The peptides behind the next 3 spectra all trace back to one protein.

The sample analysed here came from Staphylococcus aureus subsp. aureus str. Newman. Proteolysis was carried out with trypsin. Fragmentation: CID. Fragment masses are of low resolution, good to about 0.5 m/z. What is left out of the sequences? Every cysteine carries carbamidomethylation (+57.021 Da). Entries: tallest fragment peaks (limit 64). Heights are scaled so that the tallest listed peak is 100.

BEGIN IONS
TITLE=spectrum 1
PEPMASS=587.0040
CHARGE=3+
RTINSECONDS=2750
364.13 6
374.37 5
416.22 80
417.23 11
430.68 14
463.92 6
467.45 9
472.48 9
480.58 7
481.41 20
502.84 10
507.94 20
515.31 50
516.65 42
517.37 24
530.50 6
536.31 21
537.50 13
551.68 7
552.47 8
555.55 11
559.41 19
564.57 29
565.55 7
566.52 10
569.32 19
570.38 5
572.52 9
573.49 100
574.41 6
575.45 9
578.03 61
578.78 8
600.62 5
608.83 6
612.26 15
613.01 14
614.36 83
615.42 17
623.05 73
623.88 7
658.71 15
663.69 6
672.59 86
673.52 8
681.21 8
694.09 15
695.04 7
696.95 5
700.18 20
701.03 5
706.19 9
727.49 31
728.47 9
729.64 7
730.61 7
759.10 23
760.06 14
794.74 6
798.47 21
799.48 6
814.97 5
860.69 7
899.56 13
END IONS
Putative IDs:
* GNKVHPNITAIVVPGSR [0.99]
Identified fragments: 416.22 (y4+); 417.23 (y4+ 13C); 430.68 (b8++); 481.41 (b9++); 507.94 (b10-H2O++); 515.31 (y5+); 516.65 (b10++); 536.31 (b5+); 573.49 (b11++); 614.36 (y6+); 615.42 (y6+ 13C); 623.05 (b12++); 672.59 (b13++); 681.21 (y13++); 727.49 (y7+); 728.47 (y7+ 13C); 730.61 (y14++); 798.47 (y8+); 799.48 (y8+ 13C); 899.56 (y9+)

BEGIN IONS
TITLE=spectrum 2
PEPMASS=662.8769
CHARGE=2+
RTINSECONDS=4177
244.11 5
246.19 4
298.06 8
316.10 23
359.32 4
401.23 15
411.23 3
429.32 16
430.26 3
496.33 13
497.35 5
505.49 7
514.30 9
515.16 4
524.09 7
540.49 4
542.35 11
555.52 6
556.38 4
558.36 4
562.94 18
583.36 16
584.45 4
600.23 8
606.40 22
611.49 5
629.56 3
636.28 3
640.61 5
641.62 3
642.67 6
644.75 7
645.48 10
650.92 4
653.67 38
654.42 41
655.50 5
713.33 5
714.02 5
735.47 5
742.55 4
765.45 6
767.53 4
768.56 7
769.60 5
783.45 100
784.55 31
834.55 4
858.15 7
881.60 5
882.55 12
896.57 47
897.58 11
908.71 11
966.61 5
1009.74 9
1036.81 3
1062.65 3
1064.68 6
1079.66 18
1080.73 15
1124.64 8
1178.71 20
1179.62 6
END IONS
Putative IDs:
* LSDLIEASHIVK [0.99]
Identified fragments: 246.19 (y2+); 298.06 (b3-H2O+); 316.10 (b3+); 359.32 (y3+); 401.23 (a4+); 411.23 (b4-H2O+); 429.32 (b4+); 430.26 (b4+ 13C); 496.33 (y4+); 497.35 (y4+ 13C); 505.49 (y9++); 514.30 (a5+); 542.35 (b5+); 562.94 (y10++); 583.36 (y5+); 584.45 (y5+ 13C); 606.40 (y11++); 653.67 (prec-H2O++); 654.42 (y6+); 655.50 (y6+ 13C); 742.55 (b7+); 765.45 (y7-H2O+); 783.45 (y7+); 784.55 (y7+ 13C); 896.57 (y8+); 897.58 (y8+ 13C); 966.61 (b9+); 1009.74 (y9+); 1079.66 (b10+); 1080.73 (b10+ 13C); 1124.64 (y10+); 1178.71 (b11+); 1179.62 (b11+ 13C)

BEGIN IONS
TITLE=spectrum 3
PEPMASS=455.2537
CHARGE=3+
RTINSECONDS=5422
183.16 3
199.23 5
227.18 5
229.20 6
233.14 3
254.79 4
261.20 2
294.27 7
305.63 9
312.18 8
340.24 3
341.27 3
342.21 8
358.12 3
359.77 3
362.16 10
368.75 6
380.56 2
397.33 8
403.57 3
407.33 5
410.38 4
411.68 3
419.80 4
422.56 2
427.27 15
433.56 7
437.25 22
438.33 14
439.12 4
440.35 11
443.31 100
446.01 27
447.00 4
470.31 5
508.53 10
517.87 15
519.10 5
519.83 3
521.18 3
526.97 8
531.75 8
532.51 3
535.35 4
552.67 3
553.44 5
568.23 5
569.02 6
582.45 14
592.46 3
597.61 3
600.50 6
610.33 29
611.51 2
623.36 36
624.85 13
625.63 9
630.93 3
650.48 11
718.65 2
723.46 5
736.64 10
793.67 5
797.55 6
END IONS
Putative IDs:
* EAEKLGLDTIFK [0.99]
Identified fragments: 294.27 (y2+); 312.18 (b3-H2O+ or y5++); 407.33 (y3+); 440.35 (b4-H2O+); 508.53 (y4+); 517.87 (y9++); 526.97 (b10-H2O++); 553.44 (b5-H2O+); 582.45 (y10++); 623.36 (y5+); 736.64 (y6+); 793.67 (y7+)

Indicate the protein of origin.
3-isopropylmalate dehydratase large subunit (leuC, A6QIQ5).

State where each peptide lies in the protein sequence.
LSDLIEASHIVK (341-352), GNKVHPNITAIVVPGSR (353-369), EAEKLGLDTIFK (374-385).

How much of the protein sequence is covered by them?
The protein has 456 residues and they cover 41 of them (9%).